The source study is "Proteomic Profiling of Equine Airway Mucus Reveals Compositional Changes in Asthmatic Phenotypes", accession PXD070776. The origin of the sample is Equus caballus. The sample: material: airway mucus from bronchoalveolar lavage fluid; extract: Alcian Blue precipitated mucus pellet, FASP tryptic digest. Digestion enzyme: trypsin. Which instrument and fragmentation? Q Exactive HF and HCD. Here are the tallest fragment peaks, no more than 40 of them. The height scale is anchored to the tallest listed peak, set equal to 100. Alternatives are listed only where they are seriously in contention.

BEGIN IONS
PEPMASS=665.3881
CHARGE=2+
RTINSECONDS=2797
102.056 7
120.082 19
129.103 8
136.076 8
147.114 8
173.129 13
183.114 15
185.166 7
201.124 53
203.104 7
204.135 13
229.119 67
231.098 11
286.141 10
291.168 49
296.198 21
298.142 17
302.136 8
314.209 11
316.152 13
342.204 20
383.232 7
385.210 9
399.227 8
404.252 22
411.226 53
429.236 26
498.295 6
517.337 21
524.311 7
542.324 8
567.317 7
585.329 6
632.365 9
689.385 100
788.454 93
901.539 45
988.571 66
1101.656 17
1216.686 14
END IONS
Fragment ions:
147.11	y1
204.14	y2
291.17	y3
404.25	y4
517.34	y5
632.37	y6
689.39	y7
788.45	y8
901.54	y9
988.57	y10
1101.66	y11
1216.69	y12
229.12	b2
342.20	b3
429.24	b4
542.32	b5
129.10	y1-H2O
411.23	b4-H2O
524.31	b5-H2O
201.12	a2
314.21	a3
286.14	internal-GDL
298.14	internal-DLS-H2O
316.15	internal-DLS
385.21	internal-LVGD
399.23	internal-GDLL
Proposed peptide: LDLSLVGDLLSGK (prob. 99%)
PTMs: none; Explained intensity: 84%; Bonds covered: 12 of 12; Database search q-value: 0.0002; Protein match: Lipid-binding serum glycoprotein N-terminal domain-containing protein (LOC100069028, F7D7M7); Residues: 84-96; Protein's organism: Equus caballus; Measured neutral mass: 1328.762 Da